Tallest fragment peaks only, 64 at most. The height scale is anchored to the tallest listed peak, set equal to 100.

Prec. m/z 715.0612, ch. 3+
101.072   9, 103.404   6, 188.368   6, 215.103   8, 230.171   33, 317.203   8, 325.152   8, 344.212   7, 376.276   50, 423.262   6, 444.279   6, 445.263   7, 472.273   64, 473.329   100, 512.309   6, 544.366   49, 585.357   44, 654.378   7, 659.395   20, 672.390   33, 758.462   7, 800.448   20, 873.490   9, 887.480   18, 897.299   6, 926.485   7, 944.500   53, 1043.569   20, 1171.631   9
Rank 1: (tmt)-NQISQSGVQVDVDAPK(tmt) (near certain)
Modified residues: a TMT 6/10/11-plex tag on the N-terminus and a TMT 6/10/11-plex tag on K16
Monoisotopic mass: 2142.1686 Da
Mass error: -3.2 ppm
Bonds covered: 15 of 15
Stretches of unproven order: none
Peak labels: 101.072 = Imm-Q, 215.103 = VD internal, 230.171 = intact tag, 344.212 = b1, 376.276 = y1, 444.279 = a2, 472.273 = b2, 473.329 = y2, 544.366 = y3, 585.357 = b3, 654.378 = b4-18, 659.395 = y4, 672.390 = b4, 758.462 = y5, 800.448 = b5, 873.490 = y6, 887.480 = b6, 926.485 = b7-18, 944.500 = b7, 1043.569 = b8, 1171.631 = b9

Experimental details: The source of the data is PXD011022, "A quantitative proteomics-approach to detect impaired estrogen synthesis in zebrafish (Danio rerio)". The sample derives from Danio rerio. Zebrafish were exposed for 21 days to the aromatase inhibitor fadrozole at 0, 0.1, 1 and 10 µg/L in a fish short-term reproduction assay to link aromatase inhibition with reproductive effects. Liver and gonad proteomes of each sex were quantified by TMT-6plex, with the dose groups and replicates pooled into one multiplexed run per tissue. Proteolysis was carried out with trypsin. Instrument | Q Exactive.